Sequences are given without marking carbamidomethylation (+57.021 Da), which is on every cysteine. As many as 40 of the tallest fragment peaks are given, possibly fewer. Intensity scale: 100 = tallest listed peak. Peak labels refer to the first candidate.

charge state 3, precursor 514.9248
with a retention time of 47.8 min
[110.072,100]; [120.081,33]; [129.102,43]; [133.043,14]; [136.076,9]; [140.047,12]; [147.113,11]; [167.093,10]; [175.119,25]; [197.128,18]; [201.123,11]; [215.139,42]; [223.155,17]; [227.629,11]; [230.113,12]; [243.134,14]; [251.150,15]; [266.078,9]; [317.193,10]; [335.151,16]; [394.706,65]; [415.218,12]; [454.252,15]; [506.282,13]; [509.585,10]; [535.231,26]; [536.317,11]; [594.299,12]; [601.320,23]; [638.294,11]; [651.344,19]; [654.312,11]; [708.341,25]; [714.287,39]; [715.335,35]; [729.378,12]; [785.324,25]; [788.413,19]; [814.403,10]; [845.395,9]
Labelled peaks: 175.119 [y1]; 594.299 [y4]; 708.341 [y5]; 845.395 [y6]; 251.150 [b2]; 638.294 [y10-NH3^2]; 223.155 [a2]; 110.072 [imm. H]; 120.081 [imm. F]; 136.076 [imm. Y]
Possible identities:
1) HLQTAFHNYQQR: 90%
PTMs: none | Molecular formula: C68H99N23O19 | Calculated mass: 1541.7488 Da | Intensity explained: 31% | Organism: Nematostella vectensis | Precursor neutral mass: 1541.753 Da | Residues the ladder does not order: H1-L2, Q3-F6, Y9-Q11

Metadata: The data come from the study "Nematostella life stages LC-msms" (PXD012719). In terms of species, the sample is from Nematostella vectensis. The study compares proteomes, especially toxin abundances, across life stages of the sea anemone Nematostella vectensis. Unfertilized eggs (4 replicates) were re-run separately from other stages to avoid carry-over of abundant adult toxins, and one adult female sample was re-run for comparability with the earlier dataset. Digestion was done with trypsin. The spectra come from Q Exactive, and fragmentation was by HCD.